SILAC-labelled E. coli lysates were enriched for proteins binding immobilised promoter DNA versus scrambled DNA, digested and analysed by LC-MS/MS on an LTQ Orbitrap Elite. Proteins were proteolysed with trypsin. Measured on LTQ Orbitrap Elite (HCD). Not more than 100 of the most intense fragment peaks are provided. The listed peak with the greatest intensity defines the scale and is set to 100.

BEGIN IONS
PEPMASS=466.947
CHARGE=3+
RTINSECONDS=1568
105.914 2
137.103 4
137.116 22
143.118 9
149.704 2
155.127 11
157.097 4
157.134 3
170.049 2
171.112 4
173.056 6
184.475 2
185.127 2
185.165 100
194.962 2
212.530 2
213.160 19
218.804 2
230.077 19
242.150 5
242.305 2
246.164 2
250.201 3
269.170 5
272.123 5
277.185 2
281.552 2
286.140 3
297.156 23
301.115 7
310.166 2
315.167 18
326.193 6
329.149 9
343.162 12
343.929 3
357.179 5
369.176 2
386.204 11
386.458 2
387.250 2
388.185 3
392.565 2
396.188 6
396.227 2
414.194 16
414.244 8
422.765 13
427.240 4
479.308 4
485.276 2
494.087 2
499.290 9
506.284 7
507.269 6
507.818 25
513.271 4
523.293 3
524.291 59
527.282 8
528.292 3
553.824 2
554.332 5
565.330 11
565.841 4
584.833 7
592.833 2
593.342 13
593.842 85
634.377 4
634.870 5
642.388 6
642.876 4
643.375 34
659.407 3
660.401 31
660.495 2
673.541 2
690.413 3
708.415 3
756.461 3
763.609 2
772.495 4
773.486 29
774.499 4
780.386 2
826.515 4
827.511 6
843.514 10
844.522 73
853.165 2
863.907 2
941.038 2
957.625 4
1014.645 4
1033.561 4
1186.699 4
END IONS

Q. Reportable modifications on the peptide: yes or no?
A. Yes, list a heavy SILAC label on K9 and a heavy SILAC label on K14.

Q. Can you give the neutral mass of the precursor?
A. The neutral mass is 1397.819 Da, from (m/z − 1.00728) × 3.

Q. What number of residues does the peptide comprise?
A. 14 residues long.

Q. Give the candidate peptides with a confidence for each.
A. {"IVGDGIAIK[+8.0142]PTGNK[+8.0142]": 0.99}

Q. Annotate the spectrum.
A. 155.127 is y1; 269.170 is y2; 326.193 is y3; 427.240 is y4; 524.291 is y5; 660.401 is y6; 773.486 is y7; 387.250 is y7++; 844.522 is y8; 422.765 is y8++; 479.308 is y9++; 507.818 is y10++; 565.330 is y11++; 593.842 is y12++; 396.227 is y12+++; 643.375 is y13++; 213.160 is b2; 565.841 is b12++; 137.116 is y1-H2O; 506.284 is y5-H2O; 507.269 is y5-NH3; 642.388 is y6-H2O; 756.461 is y7-NH3; 826.515 is y8-H2O; 584.833 is y12-H2O++; 634.377 is y13-H2O++; 634.870 is y13-NH3++; 185.165 is a2; 143.118 is internal GI-CO; 157.097 is internal VG; 157.134 is internal IA-CO; 171.112 is internal GI; 173.056 is internal GD; 185.127 is internal IA; 230.077 is internal GDG; 242.150 is internal GIA; 250.201 is internal IK[+8.0142]; 272.123 is internal VGD; 286.140 is internal DGI; 329.149 is internal VGDG; 343.162 is internal GDGI; 357.179 is internal DGIA; 774.499 is y7 isotope